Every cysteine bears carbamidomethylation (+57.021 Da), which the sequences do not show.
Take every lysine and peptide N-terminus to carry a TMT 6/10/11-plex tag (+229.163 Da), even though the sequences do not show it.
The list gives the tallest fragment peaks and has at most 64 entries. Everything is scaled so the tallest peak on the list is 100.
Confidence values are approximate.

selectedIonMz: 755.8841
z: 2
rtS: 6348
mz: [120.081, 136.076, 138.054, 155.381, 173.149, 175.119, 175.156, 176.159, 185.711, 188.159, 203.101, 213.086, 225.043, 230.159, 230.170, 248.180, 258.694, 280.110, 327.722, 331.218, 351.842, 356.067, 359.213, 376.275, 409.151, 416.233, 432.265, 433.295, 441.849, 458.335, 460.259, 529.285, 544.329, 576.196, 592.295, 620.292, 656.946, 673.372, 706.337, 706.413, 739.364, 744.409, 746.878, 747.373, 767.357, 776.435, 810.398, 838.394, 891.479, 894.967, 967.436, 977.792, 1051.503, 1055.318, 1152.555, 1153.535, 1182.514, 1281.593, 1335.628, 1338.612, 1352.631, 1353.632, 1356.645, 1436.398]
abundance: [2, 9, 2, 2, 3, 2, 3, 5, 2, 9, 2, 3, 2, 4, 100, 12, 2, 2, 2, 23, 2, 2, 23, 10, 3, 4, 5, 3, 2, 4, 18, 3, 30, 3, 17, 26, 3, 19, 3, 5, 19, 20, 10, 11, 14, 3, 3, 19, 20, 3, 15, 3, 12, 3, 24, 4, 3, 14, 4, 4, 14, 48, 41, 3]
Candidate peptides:
* ETCFAEE[Dehydrated]GK	very likely
Explained intensity: 65%; Bonds covered: 8 of 8; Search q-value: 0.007; Source protein: Albumin (ALB, P02768); Position in protein: 589-597; Protein's organism: Homo sapiens
Fragment matches:
120.081 → imm(F)
230.170 → cleaved tag
331.218 → a1
359.213 → b1
376.275 → y1
409.151 → int TCF
432.265 → a2
433.295 → y2
460.259 → b2
544.329 → y3
592.295 → a3
620.292 → b3
673.372 → y4
739.364 → a4
744.409 → y5
746.878 → p-H2O²⁺
747.373 → p-NH3²⁺
767.357 → b4
810.398 → a5
838.394 → b5
891.479 → y6
967.436 → b6
1051.503 → y7
1152.555 → y8

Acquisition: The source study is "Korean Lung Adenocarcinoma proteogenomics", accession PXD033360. Sampled organism(s): Homo sapiens. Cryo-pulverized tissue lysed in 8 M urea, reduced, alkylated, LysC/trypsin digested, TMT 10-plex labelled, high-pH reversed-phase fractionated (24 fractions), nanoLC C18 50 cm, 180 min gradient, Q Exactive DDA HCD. Sample details: material: lung tissue; clinical group: never-smoker lung adenocarcinoma without EGFR or ALK alteration; extract: tryptic peptides, high-pH reversed-phase fraction, global proteome; fraction: 5. Protease for the digest: trypsin. Acquired on Q Exactive with HCD.